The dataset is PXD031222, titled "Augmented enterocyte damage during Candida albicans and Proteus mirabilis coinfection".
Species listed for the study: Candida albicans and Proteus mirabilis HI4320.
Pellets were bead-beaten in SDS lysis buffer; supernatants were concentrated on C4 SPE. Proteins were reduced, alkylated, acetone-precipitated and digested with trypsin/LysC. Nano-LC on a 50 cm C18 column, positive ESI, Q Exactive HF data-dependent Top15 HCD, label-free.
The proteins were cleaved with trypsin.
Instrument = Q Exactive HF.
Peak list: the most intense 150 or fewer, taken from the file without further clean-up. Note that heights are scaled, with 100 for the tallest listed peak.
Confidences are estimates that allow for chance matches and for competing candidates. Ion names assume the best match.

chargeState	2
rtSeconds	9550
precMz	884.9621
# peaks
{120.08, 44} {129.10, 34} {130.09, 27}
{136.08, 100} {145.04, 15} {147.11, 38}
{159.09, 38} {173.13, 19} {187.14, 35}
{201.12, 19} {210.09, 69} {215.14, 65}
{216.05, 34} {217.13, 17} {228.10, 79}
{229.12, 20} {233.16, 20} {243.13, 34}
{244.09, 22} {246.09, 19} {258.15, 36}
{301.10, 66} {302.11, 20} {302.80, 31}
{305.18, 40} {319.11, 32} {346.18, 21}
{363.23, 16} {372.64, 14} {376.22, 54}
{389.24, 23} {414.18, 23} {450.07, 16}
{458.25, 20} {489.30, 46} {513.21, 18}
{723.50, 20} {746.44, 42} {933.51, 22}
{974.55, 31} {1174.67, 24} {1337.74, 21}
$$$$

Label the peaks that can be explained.
147.11 is y1, 305.18 is y3, 376.22 is y4, 489.30 is y5, 746.44 is y8, 974.55 is y10, 1174.67 is y12, 1337.74 is y13, 319.11 is b3, 129.10 is y1-H2O, 130.09 is y1-NH3, 301.10 is b3-H2O, 414.18 is b4-H2O, 258.15 is IGS internal, 136.08 is immonium Y

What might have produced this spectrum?
GC(cam)TLYSLDIGSLLAGTK [almost certain]

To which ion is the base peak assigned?
It is immonium Y at m/z 136.08: the immonium ion of tyrosine.

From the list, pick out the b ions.
b3.